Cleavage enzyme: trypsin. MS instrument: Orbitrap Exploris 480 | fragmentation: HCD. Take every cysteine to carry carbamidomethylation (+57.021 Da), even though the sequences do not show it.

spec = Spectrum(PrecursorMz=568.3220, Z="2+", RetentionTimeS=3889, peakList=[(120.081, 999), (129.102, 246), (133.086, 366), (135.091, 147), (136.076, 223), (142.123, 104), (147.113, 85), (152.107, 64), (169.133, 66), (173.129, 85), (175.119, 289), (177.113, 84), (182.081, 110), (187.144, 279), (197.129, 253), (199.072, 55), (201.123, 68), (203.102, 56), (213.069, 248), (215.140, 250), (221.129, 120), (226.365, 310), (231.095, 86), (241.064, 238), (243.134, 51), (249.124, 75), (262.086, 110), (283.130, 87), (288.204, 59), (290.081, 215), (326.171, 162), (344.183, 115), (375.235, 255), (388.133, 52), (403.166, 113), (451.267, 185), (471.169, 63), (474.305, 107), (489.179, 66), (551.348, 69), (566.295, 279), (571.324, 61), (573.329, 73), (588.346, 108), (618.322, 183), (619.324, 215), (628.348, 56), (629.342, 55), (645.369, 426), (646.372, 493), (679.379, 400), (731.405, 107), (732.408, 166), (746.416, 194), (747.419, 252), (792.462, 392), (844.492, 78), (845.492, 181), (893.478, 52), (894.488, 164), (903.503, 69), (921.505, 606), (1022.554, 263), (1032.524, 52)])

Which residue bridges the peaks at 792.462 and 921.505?
The distance between the peaks is 129.043, which fits the residue mass of glutamate (E), 129.043.

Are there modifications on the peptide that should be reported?
No modification to report.

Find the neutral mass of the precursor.
M = (m/z − 1.00728) × 2 = 1134.629 Da.

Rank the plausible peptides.
LTELLDLYR
Confidence: almost certain, 99%

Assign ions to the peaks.
y1+: 175.119
y3+: 451.267
y4+: 566.295
y5+: 679.379
y6+: 792.462
y7+: 921.505
y8+: 1022.554
b2+: 215.140
b3+: 344.183
y7-H2O+: 903.503
b2-H2O+: 197.129
b3-H2O+: 326.171
a2+: 187.144
immonium Y: 136.076

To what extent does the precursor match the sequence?
Error +0.9 ppm vs. calculated m/z 568.3215.

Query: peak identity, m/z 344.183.
m/z 344.183 corresponds to b3+, i.e. the first 3 residues (LTE), charge 1+.